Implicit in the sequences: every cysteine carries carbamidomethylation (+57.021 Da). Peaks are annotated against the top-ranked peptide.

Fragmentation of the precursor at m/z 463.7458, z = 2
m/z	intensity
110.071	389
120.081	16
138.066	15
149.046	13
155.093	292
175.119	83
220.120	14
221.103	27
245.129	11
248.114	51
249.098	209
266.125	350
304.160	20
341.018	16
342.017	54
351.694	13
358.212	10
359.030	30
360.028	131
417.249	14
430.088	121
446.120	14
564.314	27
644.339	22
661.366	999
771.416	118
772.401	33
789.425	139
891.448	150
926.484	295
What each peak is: y1+ 175.12; y2+ 304.16; y3+ 417.25; y4+ 564.31; y5+ 661.37; y6+ 789.43; b2+ 266.13; y5-NH3+ 644.34; y6-H2O+ 771.42; y6-NH3+ 772.40; b2-H2O+ 248.11; b2-NH3+ 249.10; parent+ 926.48; internal PF 245.13; internal PFL 358.21; imm H 110.07; imm F 120.08
Top hit: HQPFLER
Est. probability: 99%
Mods: none
Precursor mass error: +0.1 ppm
Explained intensity: 76%
From protein: Probable ATP-dependent RNA helicase DDX5 (DDX5, P17844)
Protein positions: 158-164
Organism: Homo sapiens
Neutral mass: 925.477 Da
Termini: one end was not made by the enzyme
Order not fixed by the main ion series: none

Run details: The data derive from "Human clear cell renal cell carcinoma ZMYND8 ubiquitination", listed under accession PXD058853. Sample: Homo sapiens. Experimental condition: strain: HEK293T; material: cell lysate immunoprecipitate; genotype: overexpression of tagged ZMYND8, ubiquitin and SPOP. Peptides were produced with trypsin as the protease. The measurements were made on LTQ Orbitrap Elite. Fragments with a clear isotope pattern were recalculated as singly charged ions.